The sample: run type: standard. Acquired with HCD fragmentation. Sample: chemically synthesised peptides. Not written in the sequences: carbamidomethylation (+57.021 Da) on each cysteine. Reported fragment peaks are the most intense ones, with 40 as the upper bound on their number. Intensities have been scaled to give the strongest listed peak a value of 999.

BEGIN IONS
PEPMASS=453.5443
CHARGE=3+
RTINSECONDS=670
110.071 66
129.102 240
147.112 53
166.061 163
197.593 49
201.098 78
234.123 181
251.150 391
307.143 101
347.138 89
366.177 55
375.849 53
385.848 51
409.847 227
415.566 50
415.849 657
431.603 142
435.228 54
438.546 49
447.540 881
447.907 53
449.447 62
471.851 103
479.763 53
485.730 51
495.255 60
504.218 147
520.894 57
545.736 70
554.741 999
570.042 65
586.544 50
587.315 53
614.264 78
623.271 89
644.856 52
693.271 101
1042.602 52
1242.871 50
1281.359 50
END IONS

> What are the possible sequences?
IHTGEKPCECK (near certain, 99%)

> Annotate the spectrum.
{"Imm-H": 110.07, "y1-H2O": 129.10, "y1": 147.11, "b2": 251.15, "y2": 307.14, "y5(2+)": 347.14, "y10(3+)": 415.85, "prec-H2O(3+)": 447.54, "y8(2+)": 504.22, "y9-H2O(2+)": 545.74, "y9(2+)": 554.74, "y10-H2O(2+)": 614.26, "y10(2+)": 623.27, "y5": 693.27}